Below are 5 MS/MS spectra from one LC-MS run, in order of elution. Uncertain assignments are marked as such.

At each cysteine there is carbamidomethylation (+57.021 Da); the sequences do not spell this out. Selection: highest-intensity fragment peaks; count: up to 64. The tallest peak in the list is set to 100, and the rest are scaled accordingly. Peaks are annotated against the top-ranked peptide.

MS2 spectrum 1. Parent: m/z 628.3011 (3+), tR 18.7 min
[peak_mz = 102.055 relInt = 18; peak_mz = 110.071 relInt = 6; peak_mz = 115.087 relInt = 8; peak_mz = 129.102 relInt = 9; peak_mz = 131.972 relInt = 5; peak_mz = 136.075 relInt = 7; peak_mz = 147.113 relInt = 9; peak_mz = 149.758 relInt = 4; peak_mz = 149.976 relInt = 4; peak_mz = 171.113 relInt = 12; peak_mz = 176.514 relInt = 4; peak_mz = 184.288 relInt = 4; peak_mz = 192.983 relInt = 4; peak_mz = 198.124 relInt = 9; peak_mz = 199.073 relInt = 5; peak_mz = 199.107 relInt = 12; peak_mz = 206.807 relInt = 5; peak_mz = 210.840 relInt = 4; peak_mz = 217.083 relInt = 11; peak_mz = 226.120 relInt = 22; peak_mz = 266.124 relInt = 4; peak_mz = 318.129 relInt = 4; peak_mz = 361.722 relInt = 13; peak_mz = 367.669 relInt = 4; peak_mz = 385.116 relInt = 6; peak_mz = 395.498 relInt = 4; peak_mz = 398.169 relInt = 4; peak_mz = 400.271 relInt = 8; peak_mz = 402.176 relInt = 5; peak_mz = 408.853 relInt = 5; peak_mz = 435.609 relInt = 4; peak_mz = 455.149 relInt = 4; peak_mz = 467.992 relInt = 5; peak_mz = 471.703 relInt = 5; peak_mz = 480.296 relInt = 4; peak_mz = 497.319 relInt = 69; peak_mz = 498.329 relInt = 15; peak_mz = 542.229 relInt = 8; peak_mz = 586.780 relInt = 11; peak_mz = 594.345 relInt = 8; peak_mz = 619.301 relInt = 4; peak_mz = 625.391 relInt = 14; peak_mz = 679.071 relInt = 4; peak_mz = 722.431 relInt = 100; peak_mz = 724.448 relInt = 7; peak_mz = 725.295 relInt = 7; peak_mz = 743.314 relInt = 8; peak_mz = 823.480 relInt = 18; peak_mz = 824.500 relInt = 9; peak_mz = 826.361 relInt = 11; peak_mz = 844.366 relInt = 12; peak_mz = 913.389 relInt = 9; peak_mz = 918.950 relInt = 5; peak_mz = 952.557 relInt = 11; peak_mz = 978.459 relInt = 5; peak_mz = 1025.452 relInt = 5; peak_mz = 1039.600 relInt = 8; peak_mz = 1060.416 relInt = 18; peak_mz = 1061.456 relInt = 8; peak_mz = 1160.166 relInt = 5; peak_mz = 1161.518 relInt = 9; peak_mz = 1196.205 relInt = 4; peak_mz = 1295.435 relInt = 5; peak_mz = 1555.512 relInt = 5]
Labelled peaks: y1 147.113, y3 400.271, y4 497.319, y6 722.431, y6++ 361.722, y7 823.480, b2 199.107, b6 542.229, b12 1060.416, y1-H2O 129.102, y4-NH3 480.296, b9-H2O 725.295, a2 171.113, internal PQ-CO 198.124, internal SE-H2O 199.073, internal SE 217.083, internal PQ 226.120, internal TSE 318.129, immonium E 102.055
Hits:
#1 TPGNGDGGSTSETPQPPRK 90%
Modifications: none | Chemical formula: C76H123N25O31 | Share of listed intensity explained: 55% | Bond coverage: 7 of 18 | Protein: Mortality factor 4-like protein 1 (MORF4L1, Q9UBU8)

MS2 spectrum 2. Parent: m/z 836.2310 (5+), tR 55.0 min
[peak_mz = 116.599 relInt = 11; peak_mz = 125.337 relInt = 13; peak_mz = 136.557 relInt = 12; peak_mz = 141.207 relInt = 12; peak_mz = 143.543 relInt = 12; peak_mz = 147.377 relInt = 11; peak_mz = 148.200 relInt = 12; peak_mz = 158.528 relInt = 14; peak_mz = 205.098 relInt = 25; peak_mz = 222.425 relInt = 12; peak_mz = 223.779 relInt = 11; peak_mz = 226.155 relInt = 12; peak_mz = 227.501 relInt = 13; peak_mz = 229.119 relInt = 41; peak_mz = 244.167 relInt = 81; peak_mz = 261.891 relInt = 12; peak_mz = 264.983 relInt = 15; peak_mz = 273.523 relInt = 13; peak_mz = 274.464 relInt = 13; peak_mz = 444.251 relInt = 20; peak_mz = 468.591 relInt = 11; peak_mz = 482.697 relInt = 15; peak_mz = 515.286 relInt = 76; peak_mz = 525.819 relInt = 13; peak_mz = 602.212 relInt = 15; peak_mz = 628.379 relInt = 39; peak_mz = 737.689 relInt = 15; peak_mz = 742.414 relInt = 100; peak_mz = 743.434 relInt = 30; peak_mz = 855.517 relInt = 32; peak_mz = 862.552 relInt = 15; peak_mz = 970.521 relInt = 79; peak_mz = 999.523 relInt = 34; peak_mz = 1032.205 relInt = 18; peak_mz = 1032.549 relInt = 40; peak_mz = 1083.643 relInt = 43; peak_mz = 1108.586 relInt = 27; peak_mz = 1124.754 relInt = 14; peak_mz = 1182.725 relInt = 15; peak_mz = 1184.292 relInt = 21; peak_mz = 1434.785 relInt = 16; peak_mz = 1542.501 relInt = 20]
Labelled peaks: y2 244.167, y4 444.251, y5 515.286, y6 628.379, y7 742.414, y9 970.521, b2 205.098, b29+++ 1032.205, y2-H2O 226.155
Hits:
#1 GFAFVQYVNERNARAAVAGEDGRM[+15.9949]IAGQVLDINLAAEPK 60%
#2 none of these 40%

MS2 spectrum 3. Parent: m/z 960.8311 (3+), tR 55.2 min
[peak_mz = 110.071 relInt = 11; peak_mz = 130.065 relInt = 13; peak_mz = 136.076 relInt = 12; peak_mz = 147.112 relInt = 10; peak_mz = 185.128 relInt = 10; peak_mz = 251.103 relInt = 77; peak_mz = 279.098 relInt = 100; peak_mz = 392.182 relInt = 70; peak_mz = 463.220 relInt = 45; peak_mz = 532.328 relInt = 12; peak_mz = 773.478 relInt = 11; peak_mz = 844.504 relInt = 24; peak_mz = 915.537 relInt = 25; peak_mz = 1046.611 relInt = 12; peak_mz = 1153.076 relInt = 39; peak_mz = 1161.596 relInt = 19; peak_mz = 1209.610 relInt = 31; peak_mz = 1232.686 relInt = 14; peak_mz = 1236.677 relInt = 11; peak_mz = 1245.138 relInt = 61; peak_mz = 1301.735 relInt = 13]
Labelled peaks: y1 147.112, y9 1046.611, y11 1232.686, y20++ 1153.076, y21++ 1209.610, y22++ 1245.138, b2 279.098, b3 392.182, b4 463.220, a2 251.103, internal IA 185.128, immonium Y 136.076
Hits:
#1 DYIALNEDLRSWTAADMAAQITKRK 90%
Modifications: none | Chemical formula: C125H202N36O40S | Share of listed intensity explained: 78% | Bond coverage: 7 of 24

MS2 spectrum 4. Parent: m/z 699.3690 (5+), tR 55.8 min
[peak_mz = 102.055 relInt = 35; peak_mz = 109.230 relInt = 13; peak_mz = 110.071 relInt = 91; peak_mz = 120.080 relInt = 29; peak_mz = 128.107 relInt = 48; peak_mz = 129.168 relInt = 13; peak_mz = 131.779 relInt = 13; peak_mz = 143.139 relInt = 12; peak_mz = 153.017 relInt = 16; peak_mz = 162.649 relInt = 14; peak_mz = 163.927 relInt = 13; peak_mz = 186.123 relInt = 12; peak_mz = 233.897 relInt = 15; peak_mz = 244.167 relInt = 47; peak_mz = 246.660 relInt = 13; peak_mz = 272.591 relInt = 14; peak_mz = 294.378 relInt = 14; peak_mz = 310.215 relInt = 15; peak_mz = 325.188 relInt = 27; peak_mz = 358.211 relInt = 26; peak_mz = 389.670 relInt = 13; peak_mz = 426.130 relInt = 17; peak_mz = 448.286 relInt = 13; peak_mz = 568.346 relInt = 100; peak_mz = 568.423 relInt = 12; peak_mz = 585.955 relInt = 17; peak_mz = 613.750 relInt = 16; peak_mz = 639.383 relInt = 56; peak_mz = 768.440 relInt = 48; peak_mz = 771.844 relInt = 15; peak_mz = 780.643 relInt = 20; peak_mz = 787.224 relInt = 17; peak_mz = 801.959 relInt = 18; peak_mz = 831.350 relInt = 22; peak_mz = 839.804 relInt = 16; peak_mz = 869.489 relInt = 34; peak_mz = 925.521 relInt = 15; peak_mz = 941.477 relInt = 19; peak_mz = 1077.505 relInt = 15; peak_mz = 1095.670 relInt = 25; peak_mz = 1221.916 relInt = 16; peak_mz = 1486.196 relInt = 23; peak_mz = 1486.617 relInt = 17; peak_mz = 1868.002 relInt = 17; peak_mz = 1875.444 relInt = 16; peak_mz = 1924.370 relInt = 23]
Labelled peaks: y2 244.167, y3 358.211, y5 568.346, y6 639.383, y7 768.440, y8 869.489, a1 128.107, internal PVL 310.215, internal PLN 325.188, immonium E 102.055, immonium H 110.071, immonium F 120.080
Hits:
#1 [+42.0106]-IWHHTFYNELRVAPEEHPVLLTEAPLNPK 60%
#2 none of these 40%

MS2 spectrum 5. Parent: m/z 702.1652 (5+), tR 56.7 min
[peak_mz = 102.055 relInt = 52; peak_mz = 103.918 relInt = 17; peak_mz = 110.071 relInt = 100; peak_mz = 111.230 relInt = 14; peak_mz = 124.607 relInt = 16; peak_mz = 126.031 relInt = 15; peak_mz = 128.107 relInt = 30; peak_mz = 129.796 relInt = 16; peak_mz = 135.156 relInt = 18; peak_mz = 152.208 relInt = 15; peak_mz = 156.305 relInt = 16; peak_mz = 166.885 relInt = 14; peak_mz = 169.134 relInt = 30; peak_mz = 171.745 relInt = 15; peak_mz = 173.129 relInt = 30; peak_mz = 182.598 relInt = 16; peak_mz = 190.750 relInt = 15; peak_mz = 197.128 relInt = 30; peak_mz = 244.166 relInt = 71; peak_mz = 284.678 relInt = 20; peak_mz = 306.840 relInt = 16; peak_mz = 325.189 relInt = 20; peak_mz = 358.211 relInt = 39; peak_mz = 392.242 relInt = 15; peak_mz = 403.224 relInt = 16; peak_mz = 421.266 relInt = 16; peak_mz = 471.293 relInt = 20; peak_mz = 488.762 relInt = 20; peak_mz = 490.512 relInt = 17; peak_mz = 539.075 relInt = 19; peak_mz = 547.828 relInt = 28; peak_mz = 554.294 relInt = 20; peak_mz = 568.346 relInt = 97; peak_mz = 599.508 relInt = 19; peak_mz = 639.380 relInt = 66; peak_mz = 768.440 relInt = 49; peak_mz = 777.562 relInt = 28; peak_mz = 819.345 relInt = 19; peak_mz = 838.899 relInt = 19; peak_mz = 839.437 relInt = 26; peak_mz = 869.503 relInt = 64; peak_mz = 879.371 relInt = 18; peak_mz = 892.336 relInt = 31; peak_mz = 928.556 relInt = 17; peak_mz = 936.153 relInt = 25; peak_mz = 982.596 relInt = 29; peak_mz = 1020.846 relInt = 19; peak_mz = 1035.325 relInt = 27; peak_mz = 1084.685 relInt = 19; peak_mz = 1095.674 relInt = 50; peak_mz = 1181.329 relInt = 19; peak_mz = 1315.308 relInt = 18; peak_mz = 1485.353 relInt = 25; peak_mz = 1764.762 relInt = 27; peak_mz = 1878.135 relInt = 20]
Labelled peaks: y2 244.166, y3 358.211, y4 471.293, y5 568.346, y5++ 284.678, y6 639.380, y7 768.440, a1 128.107, internal PLN 325.189, immonium E 102.055, immonium H 110.071
Hits:
#1 [+42.0106]-IWHHTFYNELRVAPEEHPILLTEAPLNPK 60%
#2 none of these 40%

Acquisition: Sample: Homo sapiens. The protease used was trypsin. Spectra were acquired by HCD fragmentation.